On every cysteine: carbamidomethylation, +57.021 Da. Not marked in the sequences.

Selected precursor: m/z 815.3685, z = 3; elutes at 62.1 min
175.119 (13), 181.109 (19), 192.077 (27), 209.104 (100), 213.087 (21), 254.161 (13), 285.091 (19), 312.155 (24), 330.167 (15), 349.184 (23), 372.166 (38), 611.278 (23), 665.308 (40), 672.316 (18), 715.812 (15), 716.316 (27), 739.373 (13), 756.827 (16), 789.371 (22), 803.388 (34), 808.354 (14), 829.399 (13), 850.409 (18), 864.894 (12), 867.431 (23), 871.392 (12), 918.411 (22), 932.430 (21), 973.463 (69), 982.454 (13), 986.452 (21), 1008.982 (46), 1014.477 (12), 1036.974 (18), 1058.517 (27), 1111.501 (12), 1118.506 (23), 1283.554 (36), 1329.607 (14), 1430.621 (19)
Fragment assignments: 175.119 [y1], 181.109 [a2], 209.104 [b2], 349.184 [y3], 372.166 [b3], 611.278 [y5], 715.812 [y13(2+)], 716.316 [b6], 739.373 [y6], 808.354 [y15(2+)], 829.399 [b7], 850.409 [y8-17], 864.894 [y16(2+)], 867.431 [y8], 982.454 [y9], 986.452 [y18(2+)], 1014.477 [b9], 1036.974 [y19(2+)], 1111.501 [y10], 1118.506 [y20(2+)], 1283.554 [y12], 1430.621 [y13]
Sequence: AHYTGWLNAFGDEDGAKFDSSR (confident)
Monoisotopic mass: 2443.0829 Da; Precursor mass error: +0.3 ppm; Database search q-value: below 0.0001; Source protein: peptidylprolyl isomerase (FKB2, D7FVA7); Protein positions: 129-150; Organism: Ectocarpus siliculosus

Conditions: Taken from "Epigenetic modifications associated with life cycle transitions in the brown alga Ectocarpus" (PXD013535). organism=Ectocarpus siliculosus. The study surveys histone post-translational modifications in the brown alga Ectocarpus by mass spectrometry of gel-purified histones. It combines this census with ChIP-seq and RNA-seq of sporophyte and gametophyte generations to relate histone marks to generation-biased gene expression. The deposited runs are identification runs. Experimental condition: strain: Ec32; material: histones from isolated nuclei; extract: acid-extracted histones, SDS-PAGE gel band, protease digest. The protein sample was treated with trypsin for digestion. The spectra come from Q Exactive HF-X, and fragmentation was by HCD.